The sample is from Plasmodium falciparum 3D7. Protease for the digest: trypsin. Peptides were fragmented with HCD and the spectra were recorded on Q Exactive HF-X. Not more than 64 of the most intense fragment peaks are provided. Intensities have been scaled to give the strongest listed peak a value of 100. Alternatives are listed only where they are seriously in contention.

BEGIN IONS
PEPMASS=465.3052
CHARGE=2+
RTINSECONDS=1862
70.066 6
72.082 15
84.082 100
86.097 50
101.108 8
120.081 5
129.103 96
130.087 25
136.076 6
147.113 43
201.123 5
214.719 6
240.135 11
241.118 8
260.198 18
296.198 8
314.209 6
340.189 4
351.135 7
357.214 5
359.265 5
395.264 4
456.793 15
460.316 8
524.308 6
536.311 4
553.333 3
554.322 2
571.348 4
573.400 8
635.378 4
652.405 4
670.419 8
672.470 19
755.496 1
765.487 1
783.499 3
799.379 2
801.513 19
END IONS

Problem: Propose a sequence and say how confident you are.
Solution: KEVLTVLK (firm)

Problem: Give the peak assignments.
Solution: 72.082 (imm(V)), 84.082 (imm(K-NH3)), 86.097 (imm(L/I)), 101.108 (a1), 129.103 (y1-H2O), 130.087 (y1-NH3), 147.113 (y1), 201.123 (TV internal), 240.135 (b2-H2O), 241.118 (b2-NH3), 260.198 (y2), 296.198 (VLT-H2O internal), 314.209 (VLT internal), 340.189 (b3-NH3), 357.214 (b3), 359.265 (y3), 456.793 (parent-NH3 2+), 460.316 (y4), 553.333 (b5-H2O), 554.322 (b5-NH3), 571.348 (b5), 573.400 (y5), 652.405 (b6-H2O), 670.419 (b6), 672.470 (y6), 765.487 (b7-H2O), 783.499 (b7), 801.513 (y7)

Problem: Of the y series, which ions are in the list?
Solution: y1, y2, y3, y4, y5, y6 and y7.

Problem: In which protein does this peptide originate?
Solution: cAMP-dependent protein kinase regulatory subunit (PF3D7_1223100, Q7KQK0), residues 245 to 252.